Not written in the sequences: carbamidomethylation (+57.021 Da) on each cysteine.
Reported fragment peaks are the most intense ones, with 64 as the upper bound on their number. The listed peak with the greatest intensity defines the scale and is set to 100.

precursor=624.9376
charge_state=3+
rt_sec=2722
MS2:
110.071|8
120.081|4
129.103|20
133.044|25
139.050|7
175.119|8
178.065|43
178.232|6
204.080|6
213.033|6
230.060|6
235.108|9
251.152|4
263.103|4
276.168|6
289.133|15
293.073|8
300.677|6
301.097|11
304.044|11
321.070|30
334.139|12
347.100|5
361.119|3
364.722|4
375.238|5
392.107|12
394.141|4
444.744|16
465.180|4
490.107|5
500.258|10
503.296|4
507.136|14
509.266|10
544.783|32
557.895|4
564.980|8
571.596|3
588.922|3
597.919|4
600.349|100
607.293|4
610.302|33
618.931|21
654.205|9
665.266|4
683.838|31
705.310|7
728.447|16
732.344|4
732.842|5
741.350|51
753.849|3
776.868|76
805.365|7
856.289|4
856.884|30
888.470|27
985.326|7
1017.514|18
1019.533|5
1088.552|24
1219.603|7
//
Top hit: CCADFMAECKPQVTR (0.99)
Theoretical neutral mass: 1871.7787 Da
Error: +6.6 ppm
Matched intensity: 79%
Cleavages seen: 14 of 14
Peptide ends: one end was not made by the enzyme
What each peak is:
  175.119 y1
  276.168 y2
  375.238 y3
  503.296 y4
  600.349 y5
  300.677 y5²⁺
  728.447 y6
  364.722 y6²⁺
  888.470 y7
  444.744 y7²⁺
  1017.514 y8
  509.266 y8²⁺
  1088.552 y9
  544.783 y9²⁺
  1219.603 y10
  610.302 y10²⁺
  683.838 y11²⁺
  741.350 y12²⁺
  776.868 y13²⁺
  856.884 y14²⁺
  571.596 y14³⁺
  321.070 b2
  392.107 b3
  507.136 b4
  654.205 b5
  856.289 b7
  985.326 b8
  500.258 y8-H2O²⁺
  732.344 y12-H2O²⁺
  732.842 y12-NH3²⁺
  133.044 a1
  293.073 a2
  618.931 precursor-H2O³⁺
  235.108 int DF-CO
  263.103 int DF
  289.133 int CK
  334.139 int ADF
  361.119 int AEC
  465.180 int ADFM
  120.081 imm. F

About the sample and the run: The proteins were cleaved with trypsin. Note that the data were acquired on Orbitrap Fusion Lumos with HCD fragmentation.